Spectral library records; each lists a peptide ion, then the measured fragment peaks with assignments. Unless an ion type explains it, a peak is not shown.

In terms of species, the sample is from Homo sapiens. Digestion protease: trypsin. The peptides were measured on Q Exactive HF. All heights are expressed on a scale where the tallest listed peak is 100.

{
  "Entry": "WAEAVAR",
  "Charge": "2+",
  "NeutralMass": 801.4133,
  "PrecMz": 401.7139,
  "x": [102.055, 112.087, 158.094, 159.092, 171.112, 175.119, 201.086, 229.130, 230.128, 246.156, 258.125, 272.124, 328.196, 345.223, 416.261, 527.294, 545.305, 616.342],
  "RelativeIntensity": [1, 5, 16, 42, 2, 100, 3, 6, 11, 5, 2, 3, 2, 2, 22, 3, 30, 40],
  "label": ["imm. E", "imm. R-NH3", "y1-NH3", "imm. W", "internal AV", "y1", "internal AE", "y2-NH3", "a2", "y2", "b2", "internal AEA", "y3-NH3", "y3", "y4", "y5-H2O", "y5", "y6"]
}
Conf.: 0.99

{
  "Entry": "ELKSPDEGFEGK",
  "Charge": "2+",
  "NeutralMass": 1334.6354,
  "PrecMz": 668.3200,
  "x": [129.102, 186.124, 204.135, 215.139, 225.123, 315.164, 440.250, 537.262, 659.819, 666.309, 878.386, 965.424, 1093.512],
  "RelativeIntensity": [100, 9, 8, 24, 5, 6, 10, 6, 5, 8, 37, 36, 7],
  "label": ["y1-H2O", "y2-H2O", "y2", "a2", "b2-H2O", "y3-H2O", "b4-H2O", "y5", "prec-NH3(2+)", "y6", "y8", "y9", "y10"]
}
Conf.: 0.90

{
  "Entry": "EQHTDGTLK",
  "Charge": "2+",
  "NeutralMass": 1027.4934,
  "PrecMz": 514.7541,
  "x": [101.071, 102.055, 110.072, 129.102, 130.087, 147.113, 239.114, 240.098, 241.083, 258.109, 260.196, 377.154, 377.202, 386.207, 395.164, 418.265, 441.719, 478.205, 505.750, 533.293, 593.230, 616.329, 634.344, 650.250, 751.299, 753.387, 771.401],
  "RelativeIntensity": [4, 16, 66, 100, 53, 65, 4, 14, 4, 8, 15, 15, 18, 40, 10, 18, 6, 5, 16, 13, 10, 4, 31, 6, 10, 4, 24],
  "label": ["imm. Q", "a1", "imm. H", "y1-H2O", "y1-NH3", "y1", "internal HT", "b2-H2O", "b2-NH3", "b2", "y2", "b3-H2O", "y7-H2O(2+)", "y7(2+)", "b3", "y4", "y8-NH3(2+)", "b4-H2O", "prec-H2O(2+)", "y5", "b5-H2O", "y6-H2O", "y6", "b6-H2O", "b7-H2O", "y7-H2O", "y7"]
}
Conf.: 0.99